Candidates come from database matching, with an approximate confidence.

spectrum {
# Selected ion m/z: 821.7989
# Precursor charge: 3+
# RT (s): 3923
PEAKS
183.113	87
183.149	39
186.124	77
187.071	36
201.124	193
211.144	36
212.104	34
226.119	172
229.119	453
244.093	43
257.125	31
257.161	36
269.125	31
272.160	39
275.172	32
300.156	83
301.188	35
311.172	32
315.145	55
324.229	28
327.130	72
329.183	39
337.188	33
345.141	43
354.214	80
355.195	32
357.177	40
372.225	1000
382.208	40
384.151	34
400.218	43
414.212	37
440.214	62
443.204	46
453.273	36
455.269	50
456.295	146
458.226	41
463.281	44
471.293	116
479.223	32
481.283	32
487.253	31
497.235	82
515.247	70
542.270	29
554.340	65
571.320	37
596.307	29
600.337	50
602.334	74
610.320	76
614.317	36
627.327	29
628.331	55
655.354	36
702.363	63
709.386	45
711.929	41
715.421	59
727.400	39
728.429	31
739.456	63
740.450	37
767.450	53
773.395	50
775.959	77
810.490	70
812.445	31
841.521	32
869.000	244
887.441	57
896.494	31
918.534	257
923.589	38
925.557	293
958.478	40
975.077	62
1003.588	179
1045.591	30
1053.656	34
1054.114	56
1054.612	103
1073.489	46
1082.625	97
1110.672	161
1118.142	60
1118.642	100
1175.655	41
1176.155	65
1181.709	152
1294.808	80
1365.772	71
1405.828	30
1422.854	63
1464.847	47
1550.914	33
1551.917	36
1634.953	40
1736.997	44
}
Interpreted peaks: 372.225 [y3+]; 229.119 [b2+]; 925.557 [y8+]; 918.534 [y16++]; 869.000 [y15++]; 201.124 [a2+]; 1003.588 [y18++]; 226.119 [PQ internal]; 1110.672 [y10+]; 1181.709 [y11+]; 471.293 [y4+]; 1054.612 [y19++ isotope]; 1118.642 [y21++ isotope]; 1082.625 [y20++]; 300.156 [b3+]; 497.235 [b6-H2O+]; 354.214 [y3-H2O+]; 186.124 [GK internal]; 775.959 [y14++]; 610.320 [b7-H2O+]; 602.334 [y5+]; 515.247 [b6+]; 1176.155 [y22++ isotope]; 554.340 [PIIMV internal]; 1422.854 [y13+]; 975.077 [y17++]; 440.214 [b5-H2O+]; 1118.142 [y21++]; 715.421 [y6+]; 1054.114 [y19++]; 315.145 [WQ internal]; 628.331 [b7+]; 767.450 [y14-NH3++]; 455.269 [PIIM internal]; 600.337 [a7+]; 443.204 [WQQ internal]; 709.386 [b8-H2O+]; 1736.997 [y15+]; 463.281 [y8++]; 345.141 [DAGT internal]; 244.093 [DAG internal]; 711.929 [y13++]; 458.226 [b5+]; 1175.655 [y22++]; 357.177 [b4+]; 183.149 [PI-CO internal]; 272.160 [a3+]; 727.400 [b8+]; 329.183 [a4+]; 414.212 [VWQ internal]; 257.161 [y2-H2O+]; 187.071 [DA internal]; 1551.917 [y14+ isotope]; 211.144 [PI internal]; 1053.656 [y9+]; 1550.914 [y14+]; 355.195 [y3-NH3+]; 275.172 [y2+]; 257.125 [QQ internal]; 487.253 [a6+]; 1405.828 [y13-NH3+]; 1045.591 [y19-NH3++]; 542.270 [VWQQ internal]; 324.229 [PII internal]
Possible peptides: {"LDAGTGIVWQQLAGKPIIMVPQK": 0.99}
Elemental formula: C113H187N29O30S; Calculated monoisotopic mass: 2462.3719 Da; Intensity explained: 78%; Order not fixed by the main ion series: Q11-L12, P16-I17, Q22-K23

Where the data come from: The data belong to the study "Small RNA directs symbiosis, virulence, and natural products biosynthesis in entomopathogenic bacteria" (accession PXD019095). Sampled organism(s): Photorhabdus laumondii. Enzyme used for proteolysis: trypsin. The mass spectrometer used for acquisition was Q Exactive.